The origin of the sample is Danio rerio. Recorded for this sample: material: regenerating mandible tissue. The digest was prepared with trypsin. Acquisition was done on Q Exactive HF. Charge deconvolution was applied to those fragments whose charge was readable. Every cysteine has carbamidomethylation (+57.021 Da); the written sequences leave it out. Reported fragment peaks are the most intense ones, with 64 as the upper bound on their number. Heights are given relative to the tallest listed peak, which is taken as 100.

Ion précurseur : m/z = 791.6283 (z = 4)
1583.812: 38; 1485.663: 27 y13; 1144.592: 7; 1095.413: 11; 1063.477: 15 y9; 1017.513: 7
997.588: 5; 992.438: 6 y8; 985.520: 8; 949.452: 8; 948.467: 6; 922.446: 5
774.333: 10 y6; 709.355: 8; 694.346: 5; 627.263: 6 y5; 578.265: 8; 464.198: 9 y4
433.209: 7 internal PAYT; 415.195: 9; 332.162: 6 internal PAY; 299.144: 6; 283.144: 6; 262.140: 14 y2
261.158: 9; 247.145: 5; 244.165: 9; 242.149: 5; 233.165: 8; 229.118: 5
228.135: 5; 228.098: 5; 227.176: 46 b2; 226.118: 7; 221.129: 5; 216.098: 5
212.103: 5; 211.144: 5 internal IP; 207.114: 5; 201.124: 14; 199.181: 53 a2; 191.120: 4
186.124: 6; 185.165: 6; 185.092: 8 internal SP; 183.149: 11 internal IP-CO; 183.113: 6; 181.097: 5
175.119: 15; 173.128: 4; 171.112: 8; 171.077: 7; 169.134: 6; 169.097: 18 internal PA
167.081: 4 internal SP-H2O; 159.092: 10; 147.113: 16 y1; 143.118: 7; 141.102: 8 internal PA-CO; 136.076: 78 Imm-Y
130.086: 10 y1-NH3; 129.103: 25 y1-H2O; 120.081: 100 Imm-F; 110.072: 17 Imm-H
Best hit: LIIPAYTYYFTSGTSPTSHAFAFYSDDK (highly likely, 90%)
PTMs: none | Monoisotopic mass: 3162.4862 Da | Mass error: -0.7 ppm | Intensity explained: 61% | Cleavages seen: 9 of 27 | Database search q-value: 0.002 | From protein: exo-alpha-sialidase (neu3.2, Q4V9A4) | Location: 183-210 | Neutral mass: 3162.484 Da | Order not fixed by the main ion series: I3-S15, P16-H19, F21-A22, S25-D26